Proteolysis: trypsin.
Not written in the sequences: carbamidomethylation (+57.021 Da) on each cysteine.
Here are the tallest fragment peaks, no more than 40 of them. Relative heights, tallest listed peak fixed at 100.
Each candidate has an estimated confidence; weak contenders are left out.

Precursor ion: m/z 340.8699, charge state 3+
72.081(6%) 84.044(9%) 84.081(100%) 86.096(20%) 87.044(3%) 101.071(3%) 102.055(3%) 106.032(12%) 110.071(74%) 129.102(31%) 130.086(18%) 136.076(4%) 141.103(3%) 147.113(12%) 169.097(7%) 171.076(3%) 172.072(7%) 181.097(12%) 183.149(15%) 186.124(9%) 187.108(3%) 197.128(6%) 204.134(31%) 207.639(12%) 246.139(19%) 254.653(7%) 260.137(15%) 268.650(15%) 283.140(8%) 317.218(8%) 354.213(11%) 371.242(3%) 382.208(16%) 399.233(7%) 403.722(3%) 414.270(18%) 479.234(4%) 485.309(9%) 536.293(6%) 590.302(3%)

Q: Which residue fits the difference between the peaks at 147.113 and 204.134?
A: Gap of 57.021 observed, consistent with residue mass 57.021 for glycine (G).

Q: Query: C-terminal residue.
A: Lysine, i.e. K.

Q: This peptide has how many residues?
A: 10 residues.

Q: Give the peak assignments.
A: 147.113 y1 +K; 204.134 y2 +G; 317.218 y3 +I; 414.270 y4 +P; 207.639 y4++; 485.309 y5 +A; 186.124 b2 +KG; 399.233 b4 +NV; 536.293 b5 +H; 268.650 b5++; 129.102 y1-H2O; 130.086 y1-NH3; 187.108 y2-NH3; 169.097 b2-NH3; 283.140 b3-NH3; 382.208 b4-NH3; 260.137 b5-NH3++; 590.302 b6-NH3; 371.242 a4; 172.072 int GN; 72.081 V immonium; 84.081 K-NH3 immonium; 86.096 L/I immonium; 110.071 H immonium

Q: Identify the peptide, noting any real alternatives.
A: KGNVHAPIGK - 99%

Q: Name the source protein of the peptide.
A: Large ribosomal subunit protein uL1 (rplA, P56029, Helicobacter pylori), residues 169 to 178.

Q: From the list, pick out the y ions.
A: y1, y2, y3, y4 and y5.

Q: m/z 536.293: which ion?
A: Ion: b5. m/z: 536.293. Corresponds to the first 5 residues (KGNVH), charge 1+.